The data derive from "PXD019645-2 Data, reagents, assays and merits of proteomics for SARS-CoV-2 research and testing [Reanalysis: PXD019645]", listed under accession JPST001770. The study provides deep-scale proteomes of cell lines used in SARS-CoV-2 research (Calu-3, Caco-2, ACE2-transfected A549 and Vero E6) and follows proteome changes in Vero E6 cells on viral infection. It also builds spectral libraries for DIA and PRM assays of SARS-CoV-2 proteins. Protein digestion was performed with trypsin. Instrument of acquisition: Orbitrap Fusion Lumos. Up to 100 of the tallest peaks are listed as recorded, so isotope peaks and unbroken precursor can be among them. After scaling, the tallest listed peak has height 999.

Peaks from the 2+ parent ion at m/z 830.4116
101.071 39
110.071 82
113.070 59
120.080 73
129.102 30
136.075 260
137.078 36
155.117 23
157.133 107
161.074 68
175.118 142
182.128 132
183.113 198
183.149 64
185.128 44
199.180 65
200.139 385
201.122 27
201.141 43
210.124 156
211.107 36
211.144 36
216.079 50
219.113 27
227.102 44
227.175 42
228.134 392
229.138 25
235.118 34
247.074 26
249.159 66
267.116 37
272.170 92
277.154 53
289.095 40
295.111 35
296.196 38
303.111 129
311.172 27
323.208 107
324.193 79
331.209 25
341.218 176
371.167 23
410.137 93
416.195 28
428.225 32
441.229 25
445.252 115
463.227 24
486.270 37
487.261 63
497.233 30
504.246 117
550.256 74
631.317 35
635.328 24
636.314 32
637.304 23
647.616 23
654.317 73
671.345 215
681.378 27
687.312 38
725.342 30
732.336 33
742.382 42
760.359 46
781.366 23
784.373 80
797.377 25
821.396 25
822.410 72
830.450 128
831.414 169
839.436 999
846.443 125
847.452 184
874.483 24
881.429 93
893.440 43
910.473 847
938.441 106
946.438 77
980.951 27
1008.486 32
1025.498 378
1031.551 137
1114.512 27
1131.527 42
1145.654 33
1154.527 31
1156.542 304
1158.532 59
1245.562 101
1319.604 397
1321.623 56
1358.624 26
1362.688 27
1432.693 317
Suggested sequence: QVIYMDAPAPENGVR
Estimated confidence: high
Modified residues: none; Elemental formula: C72H114N20O23S; Monoisotopic mass: 1658.8086 Da; Matched intensity: 63%; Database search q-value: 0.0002
Fragment assignments: 101.071 [a1], 136.075 [Y immonium], 137.078 [Y immonium isotope], 175.118 [y1], 200.139 [a2], 201.141 [a2 isotope], 210.124 [b2-H2O], 211.107 [b2-NH3], 227.102 [int(PE)], 228.134 [b2], 229.138 [b2 isotope], 247.074 [int(MD)], 249.159 [int(IY-CO)], 267.116 [int(YM-CO)], 277.154 [int(IY)], 295.111 [int(YM)], 323.208 [b3-H2O], 324.193 [b3-NH3], 331.209 [y3], 341.218 [b3], 410.137 [int(YMD)], 428.225 [y4-NH3], 445.252 [y4], 486.270 [b4-H2O], 497.233 [int(PENGV)], 504.246 [y10-H2O++], 654.317 [y6-NH3], 671.345 [y6], 732.336 [b6-H2O], 742.382 [y7], 822.410 [y8-NH3], 839.436 [y8], 893.440 [y9-NH3], 910.473 [y9], 1025.498 [y10], 1156.542 [y11], 1319.604 [y12], 1432.693 [y13]